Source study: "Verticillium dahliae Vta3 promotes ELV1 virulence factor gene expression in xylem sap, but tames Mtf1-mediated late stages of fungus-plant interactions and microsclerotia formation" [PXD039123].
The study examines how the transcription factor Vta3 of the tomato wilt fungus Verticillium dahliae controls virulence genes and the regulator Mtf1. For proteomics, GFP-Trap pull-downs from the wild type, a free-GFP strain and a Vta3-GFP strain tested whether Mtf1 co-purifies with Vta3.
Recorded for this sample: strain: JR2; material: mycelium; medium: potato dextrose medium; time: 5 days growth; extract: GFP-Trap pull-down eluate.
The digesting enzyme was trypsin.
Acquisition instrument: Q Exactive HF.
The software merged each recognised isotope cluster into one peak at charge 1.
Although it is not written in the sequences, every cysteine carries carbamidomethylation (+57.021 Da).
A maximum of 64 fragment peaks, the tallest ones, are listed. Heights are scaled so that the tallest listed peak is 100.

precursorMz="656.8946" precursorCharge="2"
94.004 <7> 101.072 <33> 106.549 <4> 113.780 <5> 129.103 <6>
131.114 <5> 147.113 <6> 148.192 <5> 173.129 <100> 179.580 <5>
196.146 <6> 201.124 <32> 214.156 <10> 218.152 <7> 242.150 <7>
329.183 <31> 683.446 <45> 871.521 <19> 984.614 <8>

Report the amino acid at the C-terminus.
Lysine, i.e. K.

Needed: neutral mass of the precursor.
Computed: 1311.775 Da. Method: (m/z − 1.00728) × 2.

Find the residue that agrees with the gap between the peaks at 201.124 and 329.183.
The difference is 128.059, which corresponds to glutamine (Q), residue mass 128.059.

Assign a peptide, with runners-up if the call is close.
SIQLSTPLALAAK, 99%

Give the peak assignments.
101.07: imm Q | 129.10: y1-H2O | 147.11: y1 | 173.13: a2 | 201.12: b2 | 214.16: internal IQ-CO | 218.15: y2 | 242.15: internal IQ | 329.18: b3 | 683.45: y7 | 871.52: y9 | 984.61: y10

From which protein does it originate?
xanthine dehydrogenase (BJF96_g3895, A0AA44WL17), residues 826 to 838; the same sequence is also encoded elsewhere (other genes: 1).

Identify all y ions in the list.
y1, y2, y7, y9 and y10.